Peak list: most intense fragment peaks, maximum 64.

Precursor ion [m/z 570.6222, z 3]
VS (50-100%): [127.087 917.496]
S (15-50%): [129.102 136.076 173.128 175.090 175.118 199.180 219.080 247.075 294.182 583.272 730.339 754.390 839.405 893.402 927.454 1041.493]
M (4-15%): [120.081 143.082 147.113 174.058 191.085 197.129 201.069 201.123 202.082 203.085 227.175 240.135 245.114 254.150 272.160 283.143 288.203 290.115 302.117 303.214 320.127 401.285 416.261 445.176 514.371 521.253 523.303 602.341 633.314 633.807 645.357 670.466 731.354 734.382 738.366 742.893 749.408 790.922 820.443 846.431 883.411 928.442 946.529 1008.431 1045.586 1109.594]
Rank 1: AMSMTE[Methyl]KPAFWQLR - good, 85%
Modified residues: methylation on E6
Precursor error: +1.1 ppm
Bonds covered: 11 of 13
Precursor neutral mass: 1708.845 Da
Fragment assignments: y1+ 175.118 | y2+ 288.203 | y3+ 416.261 | y4+ 602.341 | y5+ 749.408 | y6+ 820.443 | y7+ 917.496 | y8+ 1045.586 | y8++ 523.303 | y10++ 645.357 | y12++ 754.390 | b2+ 203.085 | b3+ 290.115 | a2+ 175.090 | SMT-H2O internal 302.117 | SMT internal 320.127 | imm(F) 120.081

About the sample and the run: Sample species: Maribacter sp. MAR_2009_72. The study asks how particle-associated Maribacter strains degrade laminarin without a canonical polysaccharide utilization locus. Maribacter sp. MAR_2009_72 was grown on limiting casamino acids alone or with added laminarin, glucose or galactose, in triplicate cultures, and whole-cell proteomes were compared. Recorded for this sample: strain: MAR_2009_72 (DSM 29384); material: cells; medium: HaHa_100V with 0.3 g/L casamino acids; treatment: galactose; dose: 2 g/L; time: harvest at OD600 0.25. Proteins were proteolysed with trypsin. Precursors were fragmented using HCD; instrument: Q Exactive HF.